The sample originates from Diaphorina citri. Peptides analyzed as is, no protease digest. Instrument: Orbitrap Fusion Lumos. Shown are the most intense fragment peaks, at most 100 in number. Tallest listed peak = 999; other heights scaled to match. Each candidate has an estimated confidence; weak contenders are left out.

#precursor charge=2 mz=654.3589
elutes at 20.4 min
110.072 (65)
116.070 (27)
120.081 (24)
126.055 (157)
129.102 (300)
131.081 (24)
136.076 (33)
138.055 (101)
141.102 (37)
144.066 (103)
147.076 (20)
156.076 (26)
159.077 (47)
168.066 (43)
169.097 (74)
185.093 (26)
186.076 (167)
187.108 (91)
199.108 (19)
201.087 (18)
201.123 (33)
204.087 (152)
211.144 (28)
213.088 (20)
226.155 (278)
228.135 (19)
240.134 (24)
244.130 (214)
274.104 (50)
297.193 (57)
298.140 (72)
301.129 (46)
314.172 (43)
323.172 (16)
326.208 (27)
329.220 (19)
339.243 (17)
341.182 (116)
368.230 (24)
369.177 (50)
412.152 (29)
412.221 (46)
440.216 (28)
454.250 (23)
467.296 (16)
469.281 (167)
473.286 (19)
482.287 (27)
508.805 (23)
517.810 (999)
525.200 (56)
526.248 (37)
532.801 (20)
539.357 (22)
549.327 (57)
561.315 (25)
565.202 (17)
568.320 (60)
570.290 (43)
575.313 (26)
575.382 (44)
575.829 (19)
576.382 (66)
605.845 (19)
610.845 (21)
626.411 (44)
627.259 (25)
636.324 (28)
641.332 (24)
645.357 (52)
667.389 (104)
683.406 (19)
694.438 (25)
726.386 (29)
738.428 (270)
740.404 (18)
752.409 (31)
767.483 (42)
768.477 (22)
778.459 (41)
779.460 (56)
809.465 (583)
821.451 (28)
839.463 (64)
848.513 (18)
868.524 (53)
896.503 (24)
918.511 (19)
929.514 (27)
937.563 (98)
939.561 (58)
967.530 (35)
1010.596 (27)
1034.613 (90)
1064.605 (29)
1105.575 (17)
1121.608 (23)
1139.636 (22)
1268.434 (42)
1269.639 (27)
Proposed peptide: SADPKAAVRAPGPA - high
Mods: none | Elemental formula: C56H94N18O18 | Theoretical neutral mass: 1306.6993 Da | Error: +3.0 ppm | Intensity explained: 56% | Bond coverage: 12 of 13 | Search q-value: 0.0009 | Order not fixed by the main ion series: P13-A14
Explained peaks:
| m/z | ion |
|---|---|
| 131.081 | a_2 |
| 159.077 | b_2 |
| 169.097 | y_2-18 |
| 185.093 | int DP-28 |
| 187.108 | y_2 |
| 213.088 | int DP |
| 226.155 | int PK |
| 244.130 | y_3 |
| 274.104 | b_3 |
| 297.193 | int PKA |
| 323.172 | y_4-18 |
| 341.182 | y_4 |
| 368.230 | int PKAA |
| 412.221 | y_5 |
| 467.296 | int PKAAV |
| 469.281 | y_10(2+) |
| 517.810 | y_11(2+) |
| 532.801 | b_11(2+) |
| 561.315 | b_12(2+) |
| 568.320 | y_6 |
| 570.290 | b_6 |
| 610.845 | y_13(2+) |
| 641.332 | b_7 |
| 645.357 | parent-18(2+) |
| 667.389 | y_7 |
| 738.428 | y_8 |
| 740.404 | b_8 |
| 809.465 | y_9 |
| 896.503 | b_9 |
| 937.563 | y_10 |
| 967.530 | b_10 |
| 1034.613 | y_11 |
| 1121.608 | b_12 |